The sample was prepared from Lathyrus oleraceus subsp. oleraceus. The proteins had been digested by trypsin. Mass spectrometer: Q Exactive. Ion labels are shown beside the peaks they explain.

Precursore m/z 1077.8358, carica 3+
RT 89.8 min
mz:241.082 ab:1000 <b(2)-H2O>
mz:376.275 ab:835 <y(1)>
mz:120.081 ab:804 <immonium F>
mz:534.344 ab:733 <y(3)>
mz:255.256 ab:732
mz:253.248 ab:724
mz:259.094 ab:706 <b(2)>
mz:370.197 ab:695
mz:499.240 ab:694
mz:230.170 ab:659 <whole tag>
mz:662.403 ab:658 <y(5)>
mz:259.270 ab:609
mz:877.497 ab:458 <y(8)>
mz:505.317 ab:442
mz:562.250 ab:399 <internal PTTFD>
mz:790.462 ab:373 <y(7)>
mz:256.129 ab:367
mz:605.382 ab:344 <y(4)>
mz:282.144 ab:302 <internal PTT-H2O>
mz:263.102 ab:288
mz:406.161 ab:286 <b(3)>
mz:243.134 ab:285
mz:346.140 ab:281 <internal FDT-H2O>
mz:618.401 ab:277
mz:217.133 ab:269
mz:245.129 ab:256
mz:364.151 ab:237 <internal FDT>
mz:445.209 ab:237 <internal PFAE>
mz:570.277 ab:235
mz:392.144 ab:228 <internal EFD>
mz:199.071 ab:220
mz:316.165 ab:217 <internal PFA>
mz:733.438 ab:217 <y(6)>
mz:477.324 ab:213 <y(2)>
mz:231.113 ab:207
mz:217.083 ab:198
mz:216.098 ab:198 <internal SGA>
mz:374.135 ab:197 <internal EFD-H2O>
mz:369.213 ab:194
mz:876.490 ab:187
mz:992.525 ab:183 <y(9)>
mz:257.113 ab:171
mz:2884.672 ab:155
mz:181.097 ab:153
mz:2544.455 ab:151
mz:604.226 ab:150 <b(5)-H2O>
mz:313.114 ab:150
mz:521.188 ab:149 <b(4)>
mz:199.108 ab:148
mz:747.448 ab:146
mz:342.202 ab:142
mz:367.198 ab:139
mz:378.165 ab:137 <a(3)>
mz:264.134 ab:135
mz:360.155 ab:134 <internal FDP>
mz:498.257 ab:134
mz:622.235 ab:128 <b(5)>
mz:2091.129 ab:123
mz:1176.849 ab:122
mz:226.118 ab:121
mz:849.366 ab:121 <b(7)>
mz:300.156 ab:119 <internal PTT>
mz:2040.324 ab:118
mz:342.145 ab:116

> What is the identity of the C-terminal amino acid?
K (lysine).

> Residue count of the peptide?
It has 29 residues.

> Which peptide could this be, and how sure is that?
(+42.01)-SEFDTNIPTTFDPFAEANAEDSGAGAGTK(+229.16) - 99%

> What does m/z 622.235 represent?
The ion b(5) gives the peak at m/z 622.235; it corresponds to the first 5 residues (SEFDT), charge 1+.

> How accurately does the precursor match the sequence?
The calculated m/z is 1077.8316, so the error is +3.9 ppm.